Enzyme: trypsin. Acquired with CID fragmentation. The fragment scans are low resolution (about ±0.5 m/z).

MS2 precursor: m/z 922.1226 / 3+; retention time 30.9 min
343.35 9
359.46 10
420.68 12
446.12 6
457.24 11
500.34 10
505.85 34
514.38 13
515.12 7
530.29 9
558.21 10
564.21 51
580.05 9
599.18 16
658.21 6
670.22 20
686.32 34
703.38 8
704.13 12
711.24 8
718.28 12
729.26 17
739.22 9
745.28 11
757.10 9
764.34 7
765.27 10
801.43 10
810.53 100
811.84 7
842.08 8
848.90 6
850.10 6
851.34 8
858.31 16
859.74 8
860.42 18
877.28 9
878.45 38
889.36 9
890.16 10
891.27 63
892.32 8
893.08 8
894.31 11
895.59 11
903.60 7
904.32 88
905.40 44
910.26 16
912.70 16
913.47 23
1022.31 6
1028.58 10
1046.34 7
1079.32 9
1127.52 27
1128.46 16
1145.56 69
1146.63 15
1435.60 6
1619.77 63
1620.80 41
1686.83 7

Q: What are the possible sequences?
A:
1. (+229.16)-AQAVASTSTVPSPSQTMPSC(+57.02)TSPSR (confidence 0.99)

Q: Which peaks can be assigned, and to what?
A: y15 2+ at 810.53 | b10 at 1145.56 | y15 at 1619.77 | y8 at 891.27 | y15 isotope at 1620.80 | b10-H2O at 1127.52 | b5 at 670.22 | a6 at 729.26 | y17 2+ at 910.26 | b10-H2O isotope at 1128.46 | b7 at 858.31 | b4 at 599.18 | b10 isotope at 1146.63 | y13 2+ at 718.28 | b3 at 500.34 | y15-H2O 2+ at 801.43 | b14 2+ or b6 at 757.10 | b6-H2O at 739.22 | y8 isotope at 892.32 | y16 2+ at 859.74 | b9 at 1046.34 | y4 at 446.12 | y13 at 1435.60 | y9 at 1022.31

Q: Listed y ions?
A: y4, y8, y9, y13, y15, y16 and y17.